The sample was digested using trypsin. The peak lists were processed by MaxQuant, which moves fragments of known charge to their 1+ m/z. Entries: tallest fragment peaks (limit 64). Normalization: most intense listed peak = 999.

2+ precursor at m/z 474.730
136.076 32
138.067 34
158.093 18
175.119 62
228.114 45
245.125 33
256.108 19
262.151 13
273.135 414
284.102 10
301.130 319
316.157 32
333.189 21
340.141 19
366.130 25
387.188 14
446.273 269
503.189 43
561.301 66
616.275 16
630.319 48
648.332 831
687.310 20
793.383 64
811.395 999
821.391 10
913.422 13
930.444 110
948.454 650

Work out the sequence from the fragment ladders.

Converting the precursor at m/z 474.730 (2+) to neutral mass gives 947.445 Da.

y series (read from the C-terminus; start 19.018, water plus a proton):
y1 175.119: +156.101 = R
y2 262.151: +87.032 = S
y3 333.189: +71.038 = A
y4 446.273: +113.084 = L/I
y5 561.301: +115.028 = D
y6 648.332: +87.031 = S
y7 811.395: +163.063 = Y
Difference between MH+ and the last y ion: 137.06 = H

The b series goes from the N-terminus, and its starting value is a proton (1.007):
b2 301.130: +300.123 = tentatively H + Y, or N + W, order unknown
b4 503.189: +202.059 = tentatively A + M, or D + S, order unknown
b5 616.275: +113.086 = L/I
b6 687.310: +71.035 = A
Taking water and the last b ion from MH+ leaves 243.13 = tentatively D + K, or R + S, order unknown

The assignment is HYSDLASR, and calculation gives its mass as 947.446 Da. The steps do not tell L from I, so the letters chosen there are not shown by the ladders.

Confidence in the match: 99%
Peak assignments:
  175.119 y1
  262.151 y2
  333.189 y3
  446.273 y4
  561.301 y5
  648.332 y6
  811.395 y7
  301.130 b2
  503.189 b4
  616.275 b5
  687.310 b6
  158.093 y1-NH3
  245.125 y2-NH3
  630.319 y6-H2O
  793.383 y7-H2O
  273.135 a2
  948.454 precursor
  366.130 internal YSD
  387.188 internal SDLA
  136.076 immonium Y